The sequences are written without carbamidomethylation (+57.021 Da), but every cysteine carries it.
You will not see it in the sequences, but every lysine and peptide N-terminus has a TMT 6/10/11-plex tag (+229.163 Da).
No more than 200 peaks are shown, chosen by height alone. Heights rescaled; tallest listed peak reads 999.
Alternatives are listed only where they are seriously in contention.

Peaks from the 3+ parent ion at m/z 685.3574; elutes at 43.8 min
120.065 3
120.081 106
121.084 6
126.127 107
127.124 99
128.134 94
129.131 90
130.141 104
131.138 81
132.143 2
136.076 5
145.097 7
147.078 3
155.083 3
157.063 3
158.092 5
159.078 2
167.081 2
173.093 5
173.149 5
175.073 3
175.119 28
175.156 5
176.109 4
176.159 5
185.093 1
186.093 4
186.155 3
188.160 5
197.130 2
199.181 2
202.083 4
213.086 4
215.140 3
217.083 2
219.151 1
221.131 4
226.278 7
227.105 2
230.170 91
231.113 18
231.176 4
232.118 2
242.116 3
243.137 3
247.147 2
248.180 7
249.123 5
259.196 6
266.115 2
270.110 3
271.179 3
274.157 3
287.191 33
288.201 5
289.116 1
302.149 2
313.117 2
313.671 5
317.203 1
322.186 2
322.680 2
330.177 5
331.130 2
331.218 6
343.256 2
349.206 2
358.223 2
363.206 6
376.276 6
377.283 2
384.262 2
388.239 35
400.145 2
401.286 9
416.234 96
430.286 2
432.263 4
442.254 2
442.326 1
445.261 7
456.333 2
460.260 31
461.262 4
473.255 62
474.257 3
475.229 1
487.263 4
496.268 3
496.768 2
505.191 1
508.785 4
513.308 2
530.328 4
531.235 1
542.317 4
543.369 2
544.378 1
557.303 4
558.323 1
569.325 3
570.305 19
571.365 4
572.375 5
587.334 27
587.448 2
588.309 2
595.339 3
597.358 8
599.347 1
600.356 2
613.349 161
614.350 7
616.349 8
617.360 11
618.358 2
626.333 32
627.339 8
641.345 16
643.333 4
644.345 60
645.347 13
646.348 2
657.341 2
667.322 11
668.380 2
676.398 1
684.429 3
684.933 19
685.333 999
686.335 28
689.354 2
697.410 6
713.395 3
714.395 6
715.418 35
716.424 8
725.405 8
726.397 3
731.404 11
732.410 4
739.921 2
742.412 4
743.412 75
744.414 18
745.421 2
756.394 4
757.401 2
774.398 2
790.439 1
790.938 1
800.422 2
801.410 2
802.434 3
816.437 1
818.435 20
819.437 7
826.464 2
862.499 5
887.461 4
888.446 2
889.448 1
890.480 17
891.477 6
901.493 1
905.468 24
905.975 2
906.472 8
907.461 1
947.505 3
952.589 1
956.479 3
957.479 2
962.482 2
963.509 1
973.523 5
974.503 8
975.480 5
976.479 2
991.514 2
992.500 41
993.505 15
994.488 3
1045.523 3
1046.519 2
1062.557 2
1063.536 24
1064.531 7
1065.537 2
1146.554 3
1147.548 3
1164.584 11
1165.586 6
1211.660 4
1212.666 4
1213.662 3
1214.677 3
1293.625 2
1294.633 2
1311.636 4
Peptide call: TEPSVFTASSSNSELIR
Certainty: 99%
Runners-up: nothing close
Formula: C85[13C]4H145N22[15N]O32 | Precursor error: -1.3 ppm | Organism: Homo sapiens | Observed mass: 2053.050 Da
Peak assignments: 120.081 -> imm F, 121.084 -> imm F 13C, 126.127 -> tag reporter, 127.124 -> tag reporter, 128.134 -> tag reporter, 129.131 -> tag reporter, 130.141 -> tag reporter, 131.138 -> tag reporter, 132.143 -> tag reporter 13C, 145.097 -> internal-TA-CO, 155.083 -> internal-TA-H2O, 158.092 -> y1-NH3, 159.078 -> internal-AS, 167.081 -> internal-PS-H2O, 173.093 -> internal-TA, 175.119 -> y1, 185.093 -> internal-PS, 202.083 -> internal-SN, 217.083 -> internal-SE, 230.170 -> intact tag, 231.113 -> internal-FT-H2O, 231.176 -> intact tag 13C, 232.118 -> internal-FT-H2O 13C, 249.123 -> internal-FT, 271.179 -> y2-NH3, 288.201 -> y2, 289.116 -> internal-SSN, 331.218 -> b1, 384.262 -> y3-NH3, 401.286 -> y3, 432.263 -> a2, 442.254 -> b2-H2O, 460.260 -> b2, 461.262 -> b2 13C, 530.328 -> y4, 599.347 -> y5-H2O, 616.349 -> a4, 617.360 -> y5, 626.333 -> b4-H2O, 627.339 -> b4-H2O 13C, 644.345 -> b4, 645.347 -> b4 13C, 646.348 -> b4 13C2, 713.395 -> y6-H2O, 715.418 -> a5, 716.424 -> a5 13C, 725.405 -> b5-H2O, 731.404 -> y6, 732.410 -> y6 13C, 743.412 -> b5, 744.414 -> b5 13C, 745.421 -> b5 13C2, 800.422 -> y7-H2O, 801.410 -> y7-NH3, 818.435 -> y7, 819.437 -> y7 13C, 887.461 -> y8-H2O, 888.446 -> y8-NH3, 889.448 -> y8-NH3 13C, 890.480 -> b6, 891.477 -> b6 13C, 905.468 -> y8, 906.472 -> y8 13C, 973.523 -> b7-H2O, 975.480 -> y9-NH3, 976.479 -> y9-NH3 13C, 992.500 -> y9, 993.505 -> y9 13C, 1045.523 -> y10-H2O, 1046.519 -> y10-H2O 13C, 1062.557 -> b8, 1063.536 -> y10, 1064.531 -> y10 13C, 1065.537 -> y10 13C2, 1147.548 -> y11-NH3, 1164.584 -> y11, 1165.586 -> y11 13C

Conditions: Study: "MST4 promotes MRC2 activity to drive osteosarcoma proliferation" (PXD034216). In terms of species, the sample is from Homo sapiens. Recorded for this sample: strain: SaOS-2; material: osteosarcoma cells; tmt mix: MST4 overexpression and empty vector control, three replicates each. The sample was digested using trypsin. The instrument in this experiment was Orbitrap Fusion; ions were fragmented by HCD.